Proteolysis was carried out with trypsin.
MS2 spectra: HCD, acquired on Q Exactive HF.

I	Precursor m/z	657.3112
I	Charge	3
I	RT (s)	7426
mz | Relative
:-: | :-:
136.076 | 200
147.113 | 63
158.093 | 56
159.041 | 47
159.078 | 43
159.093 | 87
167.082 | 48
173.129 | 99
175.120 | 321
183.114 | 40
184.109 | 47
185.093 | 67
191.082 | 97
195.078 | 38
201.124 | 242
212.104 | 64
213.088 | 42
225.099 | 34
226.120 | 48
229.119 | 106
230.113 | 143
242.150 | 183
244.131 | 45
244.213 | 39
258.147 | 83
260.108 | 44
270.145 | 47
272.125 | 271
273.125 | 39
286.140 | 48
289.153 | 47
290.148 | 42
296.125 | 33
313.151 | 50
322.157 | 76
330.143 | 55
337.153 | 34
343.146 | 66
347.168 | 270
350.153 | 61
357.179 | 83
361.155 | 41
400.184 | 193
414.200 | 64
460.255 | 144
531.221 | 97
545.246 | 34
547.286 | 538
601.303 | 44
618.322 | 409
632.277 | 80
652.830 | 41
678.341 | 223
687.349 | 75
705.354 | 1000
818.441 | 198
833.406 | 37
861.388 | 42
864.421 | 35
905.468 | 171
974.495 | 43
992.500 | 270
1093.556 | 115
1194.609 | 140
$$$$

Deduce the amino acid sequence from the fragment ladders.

Precursor m/z 657.3112 at 3+ works out to 1968.912 Da neutral mass.

y series, C-terminal residue first, counted from water plus a proton (19.018):
y1 175.120: +156.102 = R
y2 290.148: +115.028 = D
y3 347.168: +57.020 = G
y4 460.255: +113.087 = L/I
y5 547.286: +87.031 = S
y6 618.322: +71.036 = A
y7 705.354: +87.032 = S
y8 818.441: +113.087 = L/I
y9 905.468: +87.027 = S
y10 992.500: +87.032 = S
y11 1093.556: +101.056 = T
y12 1194.609: +101.053 = T
Step from the final y ion to the whole peptide (MH+): 775.31 = an open gap

Stepping through the b ions from the N-terminus, beginning from a proton (1.007):
b1 159.041: +158.034 = D with the terminal +43.01
b2 272.125: +113.084 = L/I
b3 400.184: +128.059 = Q

The complement of y 1194.609 lies 376.13 from b 400.184: an open gap

From these steps alone: (carb)-DLQ[gap 376.13]TTSSLSASLGDR. Each L may be isoleucine.

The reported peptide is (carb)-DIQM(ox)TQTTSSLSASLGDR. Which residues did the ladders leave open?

376.13 = M(ox)TQ (calculated 376.142)
Whole peptide: calculated 1968.906 Da, measured 1968.912.

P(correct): 0.85
Ion assignments:
y1-NH3: 158.09
b1: 159.04
internal-SA: 159.08
internal-SL-CO: 173.13
y1: 175.12
internal-SL-H2O: 183.11
internal-SL: 201.12
internal-TQ-H2O: 212.10
internal-TQ: 230.11
internal-IQ: 242.15
a2: 244.13
internal-SLG: 258.15
b2: 272.13
internal-LGD: 286.14
y2: 290.15
y3-NH3: 330.14
y3: 347.17
b3: 400.18
y4: 460.26
y5: 547.29
y6-NH3: 601.30
y6: 618.32
y13-H2O 2+: 652.83
y7-H2O: 687.35
y7: 705.35
y8: 818.44
y9: 905.47
y10-H2O: 974.50
y10: 992.50
y11: 1093.56
y12: 1194.61